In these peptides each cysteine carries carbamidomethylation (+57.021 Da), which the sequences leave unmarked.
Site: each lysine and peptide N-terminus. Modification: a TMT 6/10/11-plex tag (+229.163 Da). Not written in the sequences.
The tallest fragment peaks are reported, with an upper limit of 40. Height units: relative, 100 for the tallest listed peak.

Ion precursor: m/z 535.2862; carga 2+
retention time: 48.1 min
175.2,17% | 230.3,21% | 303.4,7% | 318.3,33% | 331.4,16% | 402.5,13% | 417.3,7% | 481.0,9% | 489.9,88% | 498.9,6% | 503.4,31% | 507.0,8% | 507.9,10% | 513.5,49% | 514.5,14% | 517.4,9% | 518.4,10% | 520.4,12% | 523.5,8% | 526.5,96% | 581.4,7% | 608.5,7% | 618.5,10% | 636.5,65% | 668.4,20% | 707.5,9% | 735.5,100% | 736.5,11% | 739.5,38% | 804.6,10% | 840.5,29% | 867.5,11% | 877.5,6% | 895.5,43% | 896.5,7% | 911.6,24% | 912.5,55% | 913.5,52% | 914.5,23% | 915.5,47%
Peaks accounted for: y1 +R = 175.2; y4 +FVC = 581.4; y5 +S = 668.4; y6 +A = 739.5; b1 +T = 331.4; b2 +A = 402.5; b4 +SF = 636.5; b5 +V = 735.5; b6 +C = 895.5; y3-NH3 = 417.3; b4-H2O = 618.5; b6-H2O = 877.5; a1 = 303.4; a4 = 608.5; a5 = 707.5; a6 = 867.5; precursor-H2O(2+) = 526.5; b5 isotope = 736.5; b6 isotope = 896.5
Top hit: TASFVCR
How sure: almost certain, 99%
Mods: only the fixed ones
Chemical formula: C43[13C]4H77N12[15N]O13S
Calculated monoisotopic mass: 1068.5589 Da
Mass error: -1.0 ppm
Bond coverage: 6 of 6
Source protein: Splicing factor, suppressor of white-apricot homolog (SFSWAP, Q12872)
Protein positions: 215-221
Taxon: Homo sapiens
Precursor neutral mass: 1068.558 Da
Stretches of unproven order: none

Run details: Sample source (organism): Homo sapiens. The enzyme used for digestion was trypsin. Fragmentation: CID; instrument: Orbitrap Fusion Lumos. Fragment m/z values are accurate only to about 0.5.